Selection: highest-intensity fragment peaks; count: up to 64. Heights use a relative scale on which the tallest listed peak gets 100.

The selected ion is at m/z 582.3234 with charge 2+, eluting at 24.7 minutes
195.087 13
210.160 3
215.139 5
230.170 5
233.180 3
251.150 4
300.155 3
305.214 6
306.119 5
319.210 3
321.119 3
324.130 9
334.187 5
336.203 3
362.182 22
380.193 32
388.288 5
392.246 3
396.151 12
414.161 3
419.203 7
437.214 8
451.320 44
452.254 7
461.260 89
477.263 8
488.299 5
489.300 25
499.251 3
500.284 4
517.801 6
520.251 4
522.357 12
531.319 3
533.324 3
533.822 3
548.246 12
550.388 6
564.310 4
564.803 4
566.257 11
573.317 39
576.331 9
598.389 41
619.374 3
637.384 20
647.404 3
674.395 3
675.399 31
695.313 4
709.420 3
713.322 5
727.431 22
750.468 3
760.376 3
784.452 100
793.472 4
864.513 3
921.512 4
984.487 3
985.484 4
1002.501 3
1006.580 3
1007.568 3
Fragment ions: 195.087 (int. HG) | 215.139 (a(2)) | 251.150 (int. LH) | 305.214 (intact tag) | 306.119 (int. HGE-H2O) | 324.130 (int. HGE) | 362.182 (b(3)-H2O) | 380.193 (b(3)) | 419.203 (b(4)-H2O) | 437.214 (b(4)) | 451.320 (y(1)) | 452.254 (y(5)-H2O++) | 461.260 (y(5)++) | 517.801 (y(6)++) | 548.246 (b(5)-H2O) | 566.257 (b(5)) | 573.317 (precursor-H2O++) | 598.389 (y(2)) | 695.313 (b(6)-H2O) | 709.420 (y(3)-H2O) | 713.322 (b(6)) | 727.431 (y(3)) | 784.452 (y(4)) | 921.512 (y(5))
Leading candidate: ELHGEFK[TMTpro]
Confidence in the match: 0.99
Other possibilities: none
Modified residues: a TMTpro tag on K7 | Calculated mass: 1162.6307 Da | Explained intensity: 68% | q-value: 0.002 | Source protein: Neuronal membrane glycoprotein M6-b (Gpm6b, P35803) | Position in protein: 158-164 | Precursor neutral mass: 1162.632 Da | Residues the ladder does not order: none

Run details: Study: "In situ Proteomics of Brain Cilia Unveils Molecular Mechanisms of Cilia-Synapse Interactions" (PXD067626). This sample is of Mus musculus origin. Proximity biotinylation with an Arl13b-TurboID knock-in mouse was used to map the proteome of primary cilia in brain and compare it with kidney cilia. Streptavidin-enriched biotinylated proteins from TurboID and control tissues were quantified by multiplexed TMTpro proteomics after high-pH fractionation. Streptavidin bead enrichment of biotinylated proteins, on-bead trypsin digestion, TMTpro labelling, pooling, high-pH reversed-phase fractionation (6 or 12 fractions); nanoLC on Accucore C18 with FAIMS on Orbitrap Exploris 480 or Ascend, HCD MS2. Sample conditions: extract: streptavidin-enriched biotinylated proteins; fraction: fraction 2. Enzyme: trypsin. Fragmentation type: HCD.